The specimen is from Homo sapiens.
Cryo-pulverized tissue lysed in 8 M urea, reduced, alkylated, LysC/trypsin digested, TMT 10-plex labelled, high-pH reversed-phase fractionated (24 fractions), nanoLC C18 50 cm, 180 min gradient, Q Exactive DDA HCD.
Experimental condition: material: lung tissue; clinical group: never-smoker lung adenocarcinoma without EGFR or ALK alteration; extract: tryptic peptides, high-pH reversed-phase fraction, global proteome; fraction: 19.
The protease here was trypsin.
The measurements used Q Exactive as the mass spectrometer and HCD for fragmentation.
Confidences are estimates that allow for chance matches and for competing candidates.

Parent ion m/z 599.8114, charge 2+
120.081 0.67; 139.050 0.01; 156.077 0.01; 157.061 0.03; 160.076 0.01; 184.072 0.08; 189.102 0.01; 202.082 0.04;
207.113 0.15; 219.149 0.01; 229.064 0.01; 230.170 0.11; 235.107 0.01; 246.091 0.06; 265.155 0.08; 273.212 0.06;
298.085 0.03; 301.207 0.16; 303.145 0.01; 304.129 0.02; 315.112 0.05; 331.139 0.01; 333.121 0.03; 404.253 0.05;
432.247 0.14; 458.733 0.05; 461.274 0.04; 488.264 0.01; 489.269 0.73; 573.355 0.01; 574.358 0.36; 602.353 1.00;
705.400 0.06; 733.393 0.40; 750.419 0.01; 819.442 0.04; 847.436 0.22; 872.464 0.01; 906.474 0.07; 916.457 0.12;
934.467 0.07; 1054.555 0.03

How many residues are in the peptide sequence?
9 residues.

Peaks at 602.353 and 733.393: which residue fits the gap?
Peak-to-peak difference 131.040; matches methionine (M), residue mass 131.040.

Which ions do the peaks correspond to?
y2 at 265.155 | b1 at 301.207 | b2 at 432.247 | b3 at 489.269 | b4 at 602.353 | b5 at 733.393 | b6 at 847.436 | b7 at 934.467 | b7-H2O at 916.457 | a1 at 273.212 | a2 at 404.253 | a3 at 461.274 | a4 at 574.358 | a5 at 705.400 | a6 at 819.442 | a7 at 906.474 | int. NS-H2O at 184.072 | int. NS at 202.082 | int. SF-CO at 207.113 | int. SF at 235.107 | int. MN at 246.091 | int. MNS-H2O at 315.112 | int. MNS at 333.121 | Imm-F at 120.081 | intact tag at 230.170

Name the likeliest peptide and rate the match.
[TMT6plex]-AMGIMNSFV, 99%

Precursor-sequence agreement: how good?
The error is -0.5 ppm, given a calculated m/z of 599.8117.

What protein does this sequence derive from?
Histone H2B type 3-B (H2BC26, Q8N257), residues 59 to 67 (shared; other genes: 13).